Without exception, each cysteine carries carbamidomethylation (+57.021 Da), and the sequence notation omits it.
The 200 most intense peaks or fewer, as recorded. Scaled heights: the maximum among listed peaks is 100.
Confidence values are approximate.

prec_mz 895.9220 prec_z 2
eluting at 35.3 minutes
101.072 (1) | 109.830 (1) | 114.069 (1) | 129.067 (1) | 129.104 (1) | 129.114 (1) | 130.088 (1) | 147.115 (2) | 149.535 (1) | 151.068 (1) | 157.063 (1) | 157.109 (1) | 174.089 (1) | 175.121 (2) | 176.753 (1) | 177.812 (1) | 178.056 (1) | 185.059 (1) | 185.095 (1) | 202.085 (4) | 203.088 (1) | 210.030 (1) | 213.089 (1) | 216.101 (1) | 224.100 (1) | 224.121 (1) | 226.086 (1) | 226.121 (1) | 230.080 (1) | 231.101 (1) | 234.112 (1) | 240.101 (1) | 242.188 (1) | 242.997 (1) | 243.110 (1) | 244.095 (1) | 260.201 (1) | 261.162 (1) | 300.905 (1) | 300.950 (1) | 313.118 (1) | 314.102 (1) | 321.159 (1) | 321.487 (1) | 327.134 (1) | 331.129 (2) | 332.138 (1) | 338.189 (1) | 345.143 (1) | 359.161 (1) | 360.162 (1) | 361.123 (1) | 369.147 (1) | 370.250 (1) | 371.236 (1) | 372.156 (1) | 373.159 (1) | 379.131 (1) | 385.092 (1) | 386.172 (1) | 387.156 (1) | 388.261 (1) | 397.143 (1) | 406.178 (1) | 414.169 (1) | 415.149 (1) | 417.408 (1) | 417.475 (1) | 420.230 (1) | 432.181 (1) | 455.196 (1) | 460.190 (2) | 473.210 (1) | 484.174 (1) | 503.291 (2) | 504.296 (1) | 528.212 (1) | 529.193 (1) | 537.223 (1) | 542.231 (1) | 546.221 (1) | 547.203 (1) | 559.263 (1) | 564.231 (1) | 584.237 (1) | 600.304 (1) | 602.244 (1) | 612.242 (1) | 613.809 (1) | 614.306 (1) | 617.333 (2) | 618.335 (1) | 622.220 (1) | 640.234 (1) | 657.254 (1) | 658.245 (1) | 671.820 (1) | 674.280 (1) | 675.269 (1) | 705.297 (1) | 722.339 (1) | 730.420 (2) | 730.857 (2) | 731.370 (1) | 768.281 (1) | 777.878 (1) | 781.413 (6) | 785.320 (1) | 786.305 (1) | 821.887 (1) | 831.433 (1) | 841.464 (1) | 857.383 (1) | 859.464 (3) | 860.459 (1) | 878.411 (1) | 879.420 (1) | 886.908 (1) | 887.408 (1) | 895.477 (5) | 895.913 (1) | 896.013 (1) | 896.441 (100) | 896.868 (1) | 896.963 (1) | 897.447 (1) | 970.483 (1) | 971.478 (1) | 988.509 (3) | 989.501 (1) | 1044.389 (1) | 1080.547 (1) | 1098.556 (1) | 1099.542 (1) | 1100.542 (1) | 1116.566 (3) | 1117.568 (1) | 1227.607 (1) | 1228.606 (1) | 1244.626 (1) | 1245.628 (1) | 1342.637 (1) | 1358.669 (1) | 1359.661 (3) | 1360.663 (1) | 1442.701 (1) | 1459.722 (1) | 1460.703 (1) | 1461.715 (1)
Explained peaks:
  101.07 Q immonium
  129.10 y1-H2O
  130.09 y1-NH3
  147.12 y1
  174.09 a2
  185.06 b2-NH3
  202.09 b2
  203.09 b2 M+1
  213.09 int(ET-H2O)
  216.10 int(NE-CO)
  226.09 int(NE-H2O)
  230.08 int(ND)
  231.10 int(ET)
  242.19 y2-H2O
  244.10 int(NE)
  260.20 y2
  313.12 b3-H2O
  314.10 b3-NH3
  327.13 int(NET-H2O)
  331.13 b3
  345.14 int(NET)
  369.15 int(QEE-H2O)
  370.25 y3-H2O
  371.24 y3-NH3
  372.16 int(N[Deamidated]QQ)
  386.17 int(QQE)
  387.16 int(QEE)
  388.26 y3
  414.17 b4-H2O
  415.15 b4-NH3
  432.18 b4
  503.29 y4
  504.30 y4 M+1
  529.19 b5-H2O
  547.20 b5
  600.30 y5-NH3
  613.81 y10-H2O++
  614.31 y10-H2O++ M+1
  617.33 y5
  618.34 y5 M+1
  657.25 b6-H2O
  658.25 b6-NH3
  671.82 y11-NH3++
  675.27 b6
  722.34 y12-NH3++
  730.42 y6
  730.86 y12++
  785.32 b7-H2O
  786.31 b7-NH3
  859.46 y7
  886.91 precursor-H2O++
  887.41 precursor-H2O++ M+1
  895.91 precursor++
  988.51 y8
  1044.39 b9-NH3
  1098.56 y9-H2O
  1099.54 y9-NH3
  1100.54 y9-NH3 M+1
  1116.57 y9
  1117.57 y9 M+1
  1227.61 y10-NH3
  1228.61 y10-NH3 M+1
  1244.63 y10
  1245.63 y10 M+1
  1342.64 y11-NH3
  1359.66 y11
  1360.66 y11 M+1
  1442.70 y12-H2O
  1460.70 y12
  1461.72 y12 M+1
First choice: SNETN[Deamidated]QQEELNDQLK
P(correct): 95%
Error: +18.3 ppm
Bonds covered: 13 of 14
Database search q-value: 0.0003
Neutral mass: 1789.829 Da
Order not fixed by the main ion series: S1-N2

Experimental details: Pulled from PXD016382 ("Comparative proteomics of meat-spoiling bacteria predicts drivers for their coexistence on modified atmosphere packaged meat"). Recorded for this sample: material: bacterial cells; medium: meat simulation medium; time: exponential growth phase. The peptides result from digestion with trypsin. Instrument: Q Exactive HF-X, HCD.